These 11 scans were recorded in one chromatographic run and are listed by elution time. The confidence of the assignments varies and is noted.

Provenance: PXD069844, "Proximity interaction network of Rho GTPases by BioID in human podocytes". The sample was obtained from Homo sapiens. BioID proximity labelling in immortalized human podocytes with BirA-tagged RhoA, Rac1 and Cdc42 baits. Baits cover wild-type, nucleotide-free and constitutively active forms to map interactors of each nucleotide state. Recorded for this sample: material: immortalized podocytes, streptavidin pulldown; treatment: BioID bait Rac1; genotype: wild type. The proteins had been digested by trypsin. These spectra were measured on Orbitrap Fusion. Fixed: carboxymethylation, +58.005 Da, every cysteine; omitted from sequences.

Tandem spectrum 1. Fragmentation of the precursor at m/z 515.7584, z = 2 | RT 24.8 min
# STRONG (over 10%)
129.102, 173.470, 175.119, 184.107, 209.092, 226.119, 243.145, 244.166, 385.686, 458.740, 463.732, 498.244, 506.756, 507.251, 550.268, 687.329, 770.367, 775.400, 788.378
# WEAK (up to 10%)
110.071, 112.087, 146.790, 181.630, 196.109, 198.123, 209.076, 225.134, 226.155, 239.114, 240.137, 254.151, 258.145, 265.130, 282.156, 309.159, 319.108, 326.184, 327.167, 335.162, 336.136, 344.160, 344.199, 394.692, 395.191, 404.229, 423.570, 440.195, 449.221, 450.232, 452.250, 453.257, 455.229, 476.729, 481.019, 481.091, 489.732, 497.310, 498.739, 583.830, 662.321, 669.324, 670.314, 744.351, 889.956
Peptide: NKTHTLCR, probability 99%
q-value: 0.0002
Protein: Large ribosomal subunit protein eL37 (RPL37, P61927)
Residues the ladder does not order: none
Fragment matches: y1 = 175.12 | y2 = 336.14 | y3 = 449.22 | y4 = 550.27 | y5 = 687.33 | y6 = 788.38 | y6^2 = 394.69 | y7^2 = 458.74 | b2 = 243.15 | y2-17 = 319.11 | y5-18 = 669.32 | y5-18^2 = 335.16 | y6-18 = 770.37 | y6-18^2 = 385.69 | b2-18 = 225.13 | b2-17 = 226.12 | b3-18 = 326.18 | b3-17 = 327.17 | precursor-18^2 = 506.76 | precursor-17^2 = 507.25 | TH internal = 239.11 | imm(H) = 110.07 | imm(R-17) = 112.09

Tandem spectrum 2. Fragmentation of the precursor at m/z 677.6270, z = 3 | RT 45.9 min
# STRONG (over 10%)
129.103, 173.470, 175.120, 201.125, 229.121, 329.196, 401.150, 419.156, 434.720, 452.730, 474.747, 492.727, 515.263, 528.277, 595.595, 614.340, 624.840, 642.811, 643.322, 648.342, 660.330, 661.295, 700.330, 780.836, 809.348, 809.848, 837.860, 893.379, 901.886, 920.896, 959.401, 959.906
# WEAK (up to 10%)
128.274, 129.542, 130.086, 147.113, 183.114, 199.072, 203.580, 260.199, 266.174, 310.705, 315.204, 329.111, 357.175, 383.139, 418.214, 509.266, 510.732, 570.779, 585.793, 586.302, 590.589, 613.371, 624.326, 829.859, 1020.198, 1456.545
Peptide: LDQGGCDNDRQQGAGEPGR, probability 99%
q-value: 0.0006
Protein: Protein shisa-2 homolog (SHISA2, Q6UWI4)
Residues the ladder does not order: R10-Q12, G15-E16, P17-G18
Fragment matches: y1 = 175.12 | y3 = 329.20 | y5 = 515.26 | y6 = 586.30 | y7 = 643.32 | y10^2 = 528.28 | y11^2 = 585.79 | y12^2 = 642.81 | y13^2 = 700.33 | y14^2 = 780.84 | y15^2 = 809.35 | y16^2 = 837.86 | y17^2 = 901.89 | y18^2 = 959.40 | b2 = 229.12 | y17-17^2 = 893.38 | a2 = 201.13 | y15^2 M+1 = 809.85 | y18^2 M+1 = 959.91

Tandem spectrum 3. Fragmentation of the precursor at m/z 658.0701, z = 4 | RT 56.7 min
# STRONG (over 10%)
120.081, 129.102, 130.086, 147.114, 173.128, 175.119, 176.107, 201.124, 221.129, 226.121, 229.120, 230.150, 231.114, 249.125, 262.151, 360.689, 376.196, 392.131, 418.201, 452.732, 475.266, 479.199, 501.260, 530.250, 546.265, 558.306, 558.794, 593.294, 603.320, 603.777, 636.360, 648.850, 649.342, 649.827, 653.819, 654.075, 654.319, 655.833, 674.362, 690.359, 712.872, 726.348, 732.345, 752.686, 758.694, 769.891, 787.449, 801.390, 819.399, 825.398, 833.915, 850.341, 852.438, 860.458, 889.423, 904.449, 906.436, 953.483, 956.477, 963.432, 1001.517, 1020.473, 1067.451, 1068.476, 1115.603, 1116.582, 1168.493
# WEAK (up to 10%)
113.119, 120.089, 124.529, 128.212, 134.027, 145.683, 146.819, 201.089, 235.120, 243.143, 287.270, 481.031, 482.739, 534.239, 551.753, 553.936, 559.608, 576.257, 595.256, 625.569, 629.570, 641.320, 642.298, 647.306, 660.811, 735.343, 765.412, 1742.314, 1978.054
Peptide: DLKPHEDQQDINKDTSESTTTVK, probability 99%
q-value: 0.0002
Protein: Isoform 9 of Erbin (ERBIN, Q96RT1-9)
Residues the ladder does not order: D1-L2, K3-E6, N12-D14, S18-V22
Fragment matches: y1 = 147.11 | y6 = 636.36 | y7 = 765.41 | y8 = 852.44 | y9 = 953.48 | y12^2 = 655.83 | y14^2 = 769.89 | y15^2 = 833.92 | b2 = 229.12 | b6^2 = 360.69 | b7^2 = 418.20 | b9^2 = 546.27 | b10^2 = 603.78 | b14^3 = 559.61 | b15^2 = 889.42 | b15^3 = 593.29 | y1-18 = 129.10 | y1-17 = 130.09 | y12-17^2 = 647.31 | y15-17^2 = 825.40 | b10-17^2 = 595.26 | a2 = 201.12 | precursor-17^4 = 653.82 | precursor-17^4 M+1 = 654.08

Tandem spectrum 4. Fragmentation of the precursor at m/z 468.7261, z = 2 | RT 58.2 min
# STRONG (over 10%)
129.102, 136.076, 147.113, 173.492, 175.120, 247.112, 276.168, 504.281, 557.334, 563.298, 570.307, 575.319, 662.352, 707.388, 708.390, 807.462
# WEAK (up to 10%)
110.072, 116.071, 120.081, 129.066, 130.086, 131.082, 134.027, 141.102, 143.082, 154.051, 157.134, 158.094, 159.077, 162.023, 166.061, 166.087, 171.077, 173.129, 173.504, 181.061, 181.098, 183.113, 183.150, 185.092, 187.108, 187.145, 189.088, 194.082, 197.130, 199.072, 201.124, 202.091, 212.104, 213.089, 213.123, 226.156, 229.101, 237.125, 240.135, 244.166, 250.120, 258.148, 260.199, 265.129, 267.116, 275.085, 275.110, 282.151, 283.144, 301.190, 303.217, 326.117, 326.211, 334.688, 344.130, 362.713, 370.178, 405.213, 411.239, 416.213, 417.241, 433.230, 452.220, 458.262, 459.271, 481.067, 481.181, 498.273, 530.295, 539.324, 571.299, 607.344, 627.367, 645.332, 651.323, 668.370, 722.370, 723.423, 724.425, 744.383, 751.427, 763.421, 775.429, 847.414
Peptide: CISAVETR, probability 99%
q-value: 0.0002
Protein: Rho GTPase-activating protein 10 (ARHGAP10, A1A4S6)
Residues the ladder does not order: none
Fragment matches: y1 = 175.12 | y2 = 276.17 | y3 = 405.21 | y4 = 504.28 | y5 = 575.32 | y6 = 662.35 | y7 = 775.43 | b2 = 275.11 | y1-17 = 158.09 | y6-17 = 645.33 | b3-18 = 344.13 | a1 = 134.03 | a2 = 247.11 | SAV-18 internal = 240.14 | SAV internal = 258.15

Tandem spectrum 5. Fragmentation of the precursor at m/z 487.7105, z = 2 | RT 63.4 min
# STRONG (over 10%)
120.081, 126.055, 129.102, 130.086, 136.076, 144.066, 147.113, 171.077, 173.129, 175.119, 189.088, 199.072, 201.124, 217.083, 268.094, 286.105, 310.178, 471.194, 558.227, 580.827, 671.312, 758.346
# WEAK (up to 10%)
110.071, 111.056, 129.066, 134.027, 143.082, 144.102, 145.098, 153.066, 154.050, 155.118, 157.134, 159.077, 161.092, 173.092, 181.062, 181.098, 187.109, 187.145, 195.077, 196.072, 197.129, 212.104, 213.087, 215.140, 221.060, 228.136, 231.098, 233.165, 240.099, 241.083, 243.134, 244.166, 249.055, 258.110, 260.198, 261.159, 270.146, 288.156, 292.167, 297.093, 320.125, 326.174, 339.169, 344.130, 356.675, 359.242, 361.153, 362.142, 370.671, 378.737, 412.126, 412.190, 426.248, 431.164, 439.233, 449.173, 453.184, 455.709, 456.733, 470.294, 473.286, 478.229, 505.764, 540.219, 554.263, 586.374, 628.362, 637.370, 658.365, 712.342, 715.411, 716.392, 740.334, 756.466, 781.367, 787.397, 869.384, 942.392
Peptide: DTSISCYK, probability 99%
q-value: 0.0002
Protein: Fermitin family homolog 2 (FERMT2, Q96AC1)
Residues the ladder does not order: D1-T2
Fragment matches: y1 = 147.11 | y2 = 310.18 | y3 = 471.19 | y4 = 558.23 | y5 = 671.31 | y6 = 758.35 | b2 = 217.08 | y1-18 = 129.10 | y1-17 = 130.09 | y2-18 = 292.17 | y3-18 = 453.18 | y4-18 = 540.22 | y6-18 = 740.33 | y6-18^2 = 370.67 | b2-18 = 199.07 | b3-18 = 286.11 | a2 = 189.09 | SI-28 internal = 173.13 | SI internal = 201.12 | SC-28 internal = 221.06 | SC internal = 249.06 | SIS-18 internal = 270.15 | SIS internal = 288.16 | ISC-18 internal = 344.13 | ISC internal = 362.14 | SISC internal = 449.17 | imm(Y) = 136.08

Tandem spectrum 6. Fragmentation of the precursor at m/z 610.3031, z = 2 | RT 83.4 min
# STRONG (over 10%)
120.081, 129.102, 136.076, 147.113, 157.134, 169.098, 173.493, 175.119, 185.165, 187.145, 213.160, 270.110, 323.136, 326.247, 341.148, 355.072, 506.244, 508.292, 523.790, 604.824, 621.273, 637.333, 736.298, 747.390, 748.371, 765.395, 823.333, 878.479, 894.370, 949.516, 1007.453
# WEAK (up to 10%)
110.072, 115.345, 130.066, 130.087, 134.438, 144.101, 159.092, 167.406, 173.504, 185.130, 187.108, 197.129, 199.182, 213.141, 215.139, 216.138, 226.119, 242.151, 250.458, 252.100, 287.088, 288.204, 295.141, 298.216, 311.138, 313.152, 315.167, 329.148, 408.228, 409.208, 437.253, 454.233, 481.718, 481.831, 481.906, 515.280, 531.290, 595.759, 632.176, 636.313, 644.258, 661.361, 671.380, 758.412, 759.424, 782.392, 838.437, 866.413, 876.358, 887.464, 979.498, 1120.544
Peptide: VILASDDGCIR, probability 99%
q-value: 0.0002
Protein: WD repeat-containing protein 11 (WDR11, Q9BZH6)
Residues the ladder does not order: G8-C9
Fragment matches: y1 = 175.12 | y2 = 288.20 | y4 = 506.24 | y5 = 621.27 | y5^2 = 311.14 | y6 = 736.30 | y7 = 823.33 | y8 = 894.37 | y9 = 1007.45 | y10 = 1120.54 | b2 = 213.16 | b3 = 326.25 | y8-18 = 876.36 | a2 = 185.17 | ILA internal = 298.22

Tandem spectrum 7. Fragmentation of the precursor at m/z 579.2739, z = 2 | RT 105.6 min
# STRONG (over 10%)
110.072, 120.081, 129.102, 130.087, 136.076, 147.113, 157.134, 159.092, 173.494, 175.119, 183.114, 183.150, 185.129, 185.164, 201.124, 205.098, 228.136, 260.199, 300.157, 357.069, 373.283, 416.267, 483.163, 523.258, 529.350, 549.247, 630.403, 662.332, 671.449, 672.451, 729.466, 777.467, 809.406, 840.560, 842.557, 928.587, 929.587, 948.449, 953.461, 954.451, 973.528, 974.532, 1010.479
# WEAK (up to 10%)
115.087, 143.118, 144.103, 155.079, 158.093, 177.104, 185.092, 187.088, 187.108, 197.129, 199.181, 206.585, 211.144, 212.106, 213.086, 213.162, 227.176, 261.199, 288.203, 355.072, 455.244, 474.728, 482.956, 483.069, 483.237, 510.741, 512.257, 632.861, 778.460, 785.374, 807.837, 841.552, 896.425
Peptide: FGGSFLNCVR, probability 99%
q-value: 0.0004
Protein: Queuosine 5'-phosphate N-glycosylase/hydrolase (QNG1, Q5T6V5)
Residues the ladder does not order: N7-V9
Fragment matches: y1 = 175.12 | y4 = 549.25 | y5 = 662.33 | y6 = 809.41 | y7 = 896.43 | y8 = 953.46 | y9 = 1010.48 | b2 = 205.10 | y1-17 = 158.09 | b2-18 = 187.09 | a2 = 177.10 | imm(F) = 120.08
Likely co-fragmented peptide: LNSGLGQLILK (2+, m/z 578.36): y1 = 147.11 | b2 = 228.14 | y2 = 260.20 | y3 = 373.28 | y6 = 671.45 | y8 = 841.55 | y9 = 928.59

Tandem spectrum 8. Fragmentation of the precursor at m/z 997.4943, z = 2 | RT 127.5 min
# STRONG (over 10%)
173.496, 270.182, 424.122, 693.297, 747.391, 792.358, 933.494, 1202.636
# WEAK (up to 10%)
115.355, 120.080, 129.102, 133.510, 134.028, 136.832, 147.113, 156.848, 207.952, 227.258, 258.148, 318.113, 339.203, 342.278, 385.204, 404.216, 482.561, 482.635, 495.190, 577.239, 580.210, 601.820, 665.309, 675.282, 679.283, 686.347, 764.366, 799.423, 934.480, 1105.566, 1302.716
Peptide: LGVCFDVPTASVTEIQEK, probability 90%
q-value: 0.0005
Protein: Nucleolar RNA helicase 2 (DDX21, Q9NR30)
Residues the ladder does not order: L1-V3, C4-D6, T9-A10, S11-V12, T13-I15, Q16-E17
Fragment matches: y1 = 147.11 | y3 = 404.22 | y6 = 747.39 | y8 = 933.49 | y10 = 1105.57 | y11 = 1202.64 | y11^2 = 601.82 | b3 = 270.18 | b6 = 693.30 | b7 = 792.36 | y1-18 = 129.10 | y2-18 = 258.15 | b6-18 = 675.28 | a7 = 764.37 | GVC internal = 318.11 | CFD internal = 424.12 | imm(F) = 120.08

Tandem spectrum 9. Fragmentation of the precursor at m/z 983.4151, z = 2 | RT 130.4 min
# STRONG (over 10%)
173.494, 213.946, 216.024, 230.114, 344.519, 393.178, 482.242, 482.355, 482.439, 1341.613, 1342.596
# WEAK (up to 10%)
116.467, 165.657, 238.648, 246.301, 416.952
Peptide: TQYACPPFDLTECSFK, probability 60%
Fragment matches: y11 = 1341.61 | b2 = 230.11 | b3 = 393.18

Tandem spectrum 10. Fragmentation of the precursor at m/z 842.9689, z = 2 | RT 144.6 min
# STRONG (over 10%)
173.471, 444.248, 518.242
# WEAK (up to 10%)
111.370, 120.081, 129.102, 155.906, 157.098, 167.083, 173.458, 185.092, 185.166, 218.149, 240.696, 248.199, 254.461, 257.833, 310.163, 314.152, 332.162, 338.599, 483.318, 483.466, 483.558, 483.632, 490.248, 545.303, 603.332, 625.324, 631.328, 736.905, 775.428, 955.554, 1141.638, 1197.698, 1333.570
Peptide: VLPSFWIPSLTPEAK, probability 90%
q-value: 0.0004
Protein: Nitric oxide synthase-interacting protein (NOSIP, Q9Y314)
Residues the ladder does not order: V1-L2, P3-F5, I7-L10, P12-E13, A14-K15
Fragment matches: y2 = 218.15 | y4 = 444.25 | y5 = 545.30 | y9 = 955.55 | y10 = 1141.64 | y13^2 = 736.91 | y1-18 = 129.10 | a2 = 185.17 | imm(F) = 120.08

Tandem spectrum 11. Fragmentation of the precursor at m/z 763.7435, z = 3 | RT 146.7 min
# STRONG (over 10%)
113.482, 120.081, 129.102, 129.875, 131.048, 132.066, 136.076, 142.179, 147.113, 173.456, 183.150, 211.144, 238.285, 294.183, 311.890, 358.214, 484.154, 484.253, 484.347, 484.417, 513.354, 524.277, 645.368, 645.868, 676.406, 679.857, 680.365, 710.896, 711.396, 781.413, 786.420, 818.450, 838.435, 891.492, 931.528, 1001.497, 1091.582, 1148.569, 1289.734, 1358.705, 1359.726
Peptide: KQLDYLGIPLFYGSGLTEFK, probability 90%
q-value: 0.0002
Protein: Serine/threonine-protein kinase VRK2 (VRK2, Q86Y07)
Residues the ladder does not order: K1-G7, P9-L10, S14-L16, T17-E18
Fragment matches: y1 = 147.11 | y2 = 294.18 | y4 = 524.28 | y7 = 781.41 | y8 = 838.44 | y9 = 1001.50 | y10 = 1148.57 | y12 = 1358.71 | y12^2 = 679.86 | b7 = 818.45 | b8 = 931.53 | y1-18 = 129.10 | b2-18^2 = 120.08 | IP-28 internal = 183.15 | IP internal = 211.14 | PLF internal = 358.21 | imm(Y) = 136.08